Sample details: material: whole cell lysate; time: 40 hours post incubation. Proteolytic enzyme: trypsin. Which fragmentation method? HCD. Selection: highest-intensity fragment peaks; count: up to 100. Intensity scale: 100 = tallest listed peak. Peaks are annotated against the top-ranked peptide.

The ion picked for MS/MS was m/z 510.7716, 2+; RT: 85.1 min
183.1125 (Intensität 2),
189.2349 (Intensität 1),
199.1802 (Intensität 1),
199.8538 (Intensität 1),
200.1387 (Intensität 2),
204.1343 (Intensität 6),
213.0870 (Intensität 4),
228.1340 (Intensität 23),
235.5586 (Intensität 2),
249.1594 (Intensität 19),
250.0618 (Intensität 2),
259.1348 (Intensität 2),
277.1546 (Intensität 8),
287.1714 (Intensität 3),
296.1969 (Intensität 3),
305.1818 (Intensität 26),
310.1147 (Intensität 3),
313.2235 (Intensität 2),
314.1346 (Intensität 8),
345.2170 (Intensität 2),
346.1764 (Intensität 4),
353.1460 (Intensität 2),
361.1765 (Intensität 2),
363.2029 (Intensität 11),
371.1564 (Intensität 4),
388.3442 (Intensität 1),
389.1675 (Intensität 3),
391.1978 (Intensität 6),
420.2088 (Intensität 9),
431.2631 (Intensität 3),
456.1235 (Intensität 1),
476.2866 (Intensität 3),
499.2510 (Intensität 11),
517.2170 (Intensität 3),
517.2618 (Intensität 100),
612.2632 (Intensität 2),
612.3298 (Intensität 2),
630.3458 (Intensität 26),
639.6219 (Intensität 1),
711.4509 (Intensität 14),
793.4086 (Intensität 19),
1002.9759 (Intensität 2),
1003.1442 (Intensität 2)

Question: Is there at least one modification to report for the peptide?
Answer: None to report.

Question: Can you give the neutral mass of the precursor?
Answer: The m/z less the proton mass (1.00728), all multiplied by 2, is 1019.529 Da.

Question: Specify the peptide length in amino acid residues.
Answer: 10 residues.

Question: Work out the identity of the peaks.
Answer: [(204.13, "y2 +GK"), (305.18, "y3 +T"), (420.21, "y4 +D"), (517.26, "y5 +P"), (259.13, "y5^2"), (630.35, "y6 +I"), (793.41, "y7 +Y"), (228.13, "b3 +GGL"), (391.20, "b4 +Y"), (287.17, "y3-H2O"), (499.25, "y5-H2O"), (612.33, "y6-H2O"), (200.14, "a3"), (363.20, "a4"), (213.09, "internal-PD"), (249.16, "internal-LY-CO"), (277.15, "internal-LY"), (314.13, "internal-PDT"), (371.16, "internal-PDTG")]

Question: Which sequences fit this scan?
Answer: GGLYIPDTGK (99%)

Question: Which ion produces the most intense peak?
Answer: The identity of the m/z 517.2618 peak is y5: the last 5 residues (PDTGK), charge 1+.